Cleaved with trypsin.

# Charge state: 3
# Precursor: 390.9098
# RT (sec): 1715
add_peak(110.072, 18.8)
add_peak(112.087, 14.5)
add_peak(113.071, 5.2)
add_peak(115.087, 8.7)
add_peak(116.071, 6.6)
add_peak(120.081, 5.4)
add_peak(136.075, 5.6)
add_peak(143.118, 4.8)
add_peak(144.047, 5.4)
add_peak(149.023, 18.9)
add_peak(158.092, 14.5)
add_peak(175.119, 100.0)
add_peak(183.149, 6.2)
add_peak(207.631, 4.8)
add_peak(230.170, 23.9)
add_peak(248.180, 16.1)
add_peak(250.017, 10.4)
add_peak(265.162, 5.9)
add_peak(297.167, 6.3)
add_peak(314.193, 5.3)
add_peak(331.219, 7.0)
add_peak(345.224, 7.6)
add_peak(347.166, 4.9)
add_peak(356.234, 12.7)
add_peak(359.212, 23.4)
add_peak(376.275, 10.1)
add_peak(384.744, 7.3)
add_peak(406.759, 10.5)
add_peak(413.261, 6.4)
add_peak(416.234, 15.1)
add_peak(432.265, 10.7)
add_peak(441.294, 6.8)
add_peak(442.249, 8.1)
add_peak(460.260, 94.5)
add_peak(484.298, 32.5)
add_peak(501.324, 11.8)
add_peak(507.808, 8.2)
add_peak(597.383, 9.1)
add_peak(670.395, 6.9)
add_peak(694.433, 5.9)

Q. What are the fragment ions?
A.
175.119: y1 +R
331.219: y2 +R
501.324: y4 +AV
356.234: y6^2 +PI
406.759: y7^2 +T
359.212: b1 +(+229.16)-E
460.260: b2 +T
670.395: b4 +PI
158.092: y1-NH3
314.193: y2-NH3
413.261: y3-NH3
484.298: y4-NH3
597.383: y5-NH3
694.433: y6-NH3
442.249: b2-H2O
432.265: a2
112.087: imm. R-NH3
230.170: tag ion

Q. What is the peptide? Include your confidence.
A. (+229.16)-ETPIAVRR (secure, 99%)

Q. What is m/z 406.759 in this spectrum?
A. The peak at m/z 406.759 is the ion y7^2, which here means the last 7 residues (TPIAVRR), charge 2+.